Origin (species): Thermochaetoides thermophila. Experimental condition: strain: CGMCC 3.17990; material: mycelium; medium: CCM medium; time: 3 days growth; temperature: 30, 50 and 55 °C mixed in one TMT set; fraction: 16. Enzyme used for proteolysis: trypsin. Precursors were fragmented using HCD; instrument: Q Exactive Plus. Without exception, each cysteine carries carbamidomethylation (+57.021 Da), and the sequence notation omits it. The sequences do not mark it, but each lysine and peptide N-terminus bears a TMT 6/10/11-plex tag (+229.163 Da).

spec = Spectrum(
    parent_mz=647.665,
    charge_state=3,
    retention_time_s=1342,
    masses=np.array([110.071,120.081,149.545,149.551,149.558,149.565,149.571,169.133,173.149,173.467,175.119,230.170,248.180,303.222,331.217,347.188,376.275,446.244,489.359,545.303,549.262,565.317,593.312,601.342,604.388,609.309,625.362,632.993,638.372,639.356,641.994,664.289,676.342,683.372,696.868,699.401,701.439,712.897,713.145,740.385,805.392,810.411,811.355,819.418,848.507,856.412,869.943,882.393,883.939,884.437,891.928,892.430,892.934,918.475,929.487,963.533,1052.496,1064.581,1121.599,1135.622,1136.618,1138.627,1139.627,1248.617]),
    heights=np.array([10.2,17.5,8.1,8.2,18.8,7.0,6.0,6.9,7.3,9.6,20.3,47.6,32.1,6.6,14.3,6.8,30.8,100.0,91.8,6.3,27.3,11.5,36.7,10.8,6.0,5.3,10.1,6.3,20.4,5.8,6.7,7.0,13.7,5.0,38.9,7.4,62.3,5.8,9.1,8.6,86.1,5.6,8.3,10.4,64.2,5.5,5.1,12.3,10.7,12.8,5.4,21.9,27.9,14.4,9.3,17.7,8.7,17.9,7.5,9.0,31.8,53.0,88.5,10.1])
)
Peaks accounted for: y(1) +R at 175.12 | y(5) at 549.26 | y(6) +D at 664.29 | y(7) +F at 811.36 | y(8) +A at 882.39 | y(10) +GL at 1052.50 | y(12) +PV at 1248.62 | b(3)++ +CFR at 347.19 | b(9)++ at 639.36 | b(10)++ +D at 696.87 | b(11)++ +S at 740.39 | b(13)++ +TG at 819.42 | b(14)++ +E at 883.94 | b(3)-NH3 at 676.34 | b(6)-NH3 at 929.49 | b(13)-H2O++ at 810.41 | prec-NH3+++ at 641.99 | imm F at 120.08 | tag ion at 230.17 | b(14)++ iso1 at 884.44
Putative peptide: CFRPVGLAFDSTGER (high)
Elemental formula: C82[13C]4H134N23[15N]O25S | Share of listed intensity explained: 22% | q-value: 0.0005 | Protein: Pyrroloquinoline quinone-dependent pyranose dehydrogenase beta-propeller domain-containing protein (CTHT_0041120, G0SA61) | Species: Chaetomium thermophilum